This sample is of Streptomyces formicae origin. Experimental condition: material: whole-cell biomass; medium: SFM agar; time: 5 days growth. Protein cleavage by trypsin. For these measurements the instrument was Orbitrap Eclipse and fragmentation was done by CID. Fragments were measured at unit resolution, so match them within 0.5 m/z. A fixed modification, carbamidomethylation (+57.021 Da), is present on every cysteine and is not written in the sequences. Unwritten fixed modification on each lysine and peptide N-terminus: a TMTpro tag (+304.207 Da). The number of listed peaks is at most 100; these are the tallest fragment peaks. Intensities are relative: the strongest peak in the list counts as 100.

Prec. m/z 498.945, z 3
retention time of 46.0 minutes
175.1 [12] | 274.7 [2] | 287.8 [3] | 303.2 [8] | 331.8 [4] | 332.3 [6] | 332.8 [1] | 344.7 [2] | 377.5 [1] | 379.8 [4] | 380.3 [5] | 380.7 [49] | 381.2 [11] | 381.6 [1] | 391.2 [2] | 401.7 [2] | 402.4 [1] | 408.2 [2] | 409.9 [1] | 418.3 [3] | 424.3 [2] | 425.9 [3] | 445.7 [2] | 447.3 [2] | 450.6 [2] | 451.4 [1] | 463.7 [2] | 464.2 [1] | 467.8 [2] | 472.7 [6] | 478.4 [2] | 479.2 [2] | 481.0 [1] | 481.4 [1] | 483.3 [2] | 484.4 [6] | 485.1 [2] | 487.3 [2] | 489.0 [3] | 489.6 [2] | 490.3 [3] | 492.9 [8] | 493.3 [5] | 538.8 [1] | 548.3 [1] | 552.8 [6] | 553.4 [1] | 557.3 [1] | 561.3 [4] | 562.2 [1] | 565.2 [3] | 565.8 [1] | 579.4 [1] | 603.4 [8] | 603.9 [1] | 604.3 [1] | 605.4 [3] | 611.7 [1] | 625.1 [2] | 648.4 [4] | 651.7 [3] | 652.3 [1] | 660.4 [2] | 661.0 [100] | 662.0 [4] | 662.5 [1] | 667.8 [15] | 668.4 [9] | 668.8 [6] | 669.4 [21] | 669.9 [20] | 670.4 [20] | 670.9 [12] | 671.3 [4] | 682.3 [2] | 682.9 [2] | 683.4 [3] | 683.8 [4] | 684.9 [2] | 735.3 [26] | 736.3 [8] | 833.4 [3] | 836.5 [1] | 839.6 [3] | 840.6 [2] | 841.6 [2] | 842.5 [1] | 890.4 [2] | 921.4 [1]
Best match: IRADSSGLTDR - 99%
Molecular formula: C55[13C]7H108N18[15N]2O22; Intensity explained: 45%; Bond coverage: 8 of 10; Species: Streptomyces formicae; Order not shown by the fragments: R2-A3, G7-L8
Matched peaks: 661.0 -> b10^2, 380.7 -> b4^2, 735.3 -> y7, 175.1 -> y1, 603.4 -> b9^2, 736.3 -> y7+i, 552.8 -> b8^2, 648.4 -> y6, 561.3 -> y5, 425.9 -> y8^2, 418.3 -> b1, 424.3 -> b5^2, 391.2 -> y3, 562.2 -> y5+i